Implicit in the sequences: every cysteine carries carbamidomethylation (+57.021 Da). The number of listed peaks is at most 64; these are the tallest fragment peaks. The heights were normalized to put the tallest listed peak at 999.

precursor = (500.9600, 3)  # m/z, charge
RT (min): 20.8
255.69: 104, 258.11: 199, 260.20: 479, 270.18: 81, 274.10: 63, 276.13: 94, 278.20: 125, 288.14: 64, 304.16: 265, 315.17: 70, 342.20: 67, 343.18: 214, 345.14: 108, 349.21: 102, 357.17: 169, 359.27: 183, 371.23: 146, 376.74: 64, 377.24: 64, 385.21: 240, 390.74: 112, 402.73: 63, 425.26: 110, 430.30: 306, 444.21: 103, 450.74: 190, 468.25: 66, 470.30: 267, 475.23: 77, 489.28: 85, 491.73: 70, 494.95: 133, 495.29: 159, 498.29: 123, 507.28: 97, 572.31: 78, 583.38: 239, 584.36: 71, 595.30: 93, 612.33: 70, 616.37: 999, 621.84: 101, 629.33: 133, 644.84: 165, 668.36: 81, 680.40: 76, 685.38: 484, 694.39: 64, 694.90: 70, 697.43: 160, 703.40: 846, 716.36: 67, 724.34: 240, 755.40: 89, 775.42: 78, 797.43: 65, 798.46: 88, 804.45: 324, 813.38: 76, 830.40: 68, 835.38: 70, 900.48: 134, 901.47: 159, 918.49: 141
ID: LKEVLNTSDAAVLK - 99%
PTMs: none
Formula: C66H117N17O22
Calculated monoisotopic mass: 1499.8559 Da
Intensity explained: 67%
Backbone bonds with an ion: 10 of 13
From protein: Chaperone protein DnaK (dnaK, P95334)
Neutral mass: 1499.858 Da
Residues whose order the peaks leave open: K2-E3, D9-A10, L13-K14
Explained peaks:
- 258.11: int. DAA
- 260.20: y2
- 274.10: int. SDA
- 342.20: int. EVL
- 345.14: int. SDAA
- 349.21: b6++
- 357.17: int. DAAV
- 359.27: y3
- 371.23: b3
- 390.74: b7-H2O++
- 402.73: y8++
- 430.30: y4
- 450.74: y9-H2O++
- 470.30: b4
- 494.95: parent-H2O+++
- 495.29: parent-NH3+++
- 507.28: y10-H2O++
- 583.38: b5
- 612.33: b12-H2O++
- 616.37: y6
- 621.84: y12-NH3++
- 680.40: b6-NH3
- 685.38: y7-H2O
- 694.39: y13++
- 694.90: y13++ iso1
- 697.43: b6
- 703.40: y7
- 798.46: b7
- 804.45: y8
- 900.48: y9-H2O
- 901.47: y9-NH3
- 918.49: y9

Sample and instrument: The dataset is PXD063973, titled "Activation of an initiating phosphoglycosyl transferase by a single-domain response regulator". Organism of origin: Myxococcus xanthus DK 1622. Sample conditions: strain: DK1622 background; material: cells. Proteins were proteolysed with trypsin. Data were collected with HCD fragmentation on Orbitrap Exploris 480.